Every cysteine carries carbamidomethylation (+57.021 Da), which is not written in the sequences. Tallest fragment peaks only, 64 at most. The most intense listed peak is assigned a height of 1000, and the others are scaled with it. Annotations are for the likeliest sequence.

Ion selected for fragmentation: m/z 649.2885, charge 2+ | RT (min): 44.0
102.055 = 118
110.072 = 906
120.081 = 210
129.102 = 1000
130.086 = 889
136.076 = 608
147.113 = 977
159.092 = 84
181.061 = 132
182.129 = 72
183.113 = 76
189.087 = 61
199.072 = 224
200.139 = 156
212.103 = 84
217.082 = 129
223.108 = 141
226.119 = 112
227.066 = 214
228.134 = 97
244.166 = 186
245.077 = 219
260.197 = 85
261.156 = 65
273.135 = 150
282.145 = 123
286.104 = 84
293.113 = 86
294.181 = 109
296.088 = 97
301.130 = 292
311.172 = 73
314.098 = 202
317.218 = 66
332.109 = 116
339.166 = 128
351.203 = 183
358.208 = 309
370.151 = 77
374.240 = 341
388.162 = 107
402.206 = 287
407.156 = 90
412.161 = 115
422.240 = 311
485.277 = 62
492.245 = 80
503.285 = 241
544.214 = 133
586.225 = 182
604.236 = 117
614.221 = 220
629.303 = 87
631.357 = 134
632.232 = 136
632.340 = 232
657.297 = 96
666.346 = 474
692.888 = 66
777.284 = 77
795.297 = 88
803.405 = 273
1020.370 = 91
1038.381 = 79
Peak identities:
102.055: a1
110.072: imm(H)
129.102: y1-H2O
130.086: y1-NH3
136.076: imm(Y)
147.113: y1
217.082: a2
227.066: b2-H2O
228.134: internal GGI
245.077: b2
260.197: y2
273.135: internal YH-CO
293.113: internal YE
301.130: internal YH
314.098: b3-H2O
317.218: y3
332.109: b3
370.151: internal SYH-H2O
374.240: y4
388.162: internal SYH
402.206: y7++
407.156: internal YEGG
485.277: y5-H2O
503.285: y5
604.236: a5
614.221: b5-H2O
632.232: b5
666.346: y6
777.284: b6-H2O
795.297: b6
803.405: y7
1020.370: b9-H2O
1038.381: b9
Top hit: EDSYHYEGGIK
How sure: 99%
Mods: none
Elemental formula: C57H80N14O21
Calculated mass: 1296.5622 Da
Error: +0.2 ppm
Backbone bonds with an ion: 9 of 10
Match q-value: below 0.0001
Precursor neutral mass: 1296.562 Da

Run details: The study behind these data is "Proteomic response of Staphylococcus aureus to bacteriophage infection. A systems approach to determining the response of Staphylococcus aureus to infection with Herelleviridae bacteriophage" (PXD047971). The biological source of the sample is Staphylococcus aureus. Sample conditions: strain: SA191REV (sequence type 239); material: cells; medium: LB. The digesting enzyme was trypsin. Spectrometer: Q Exactive HF.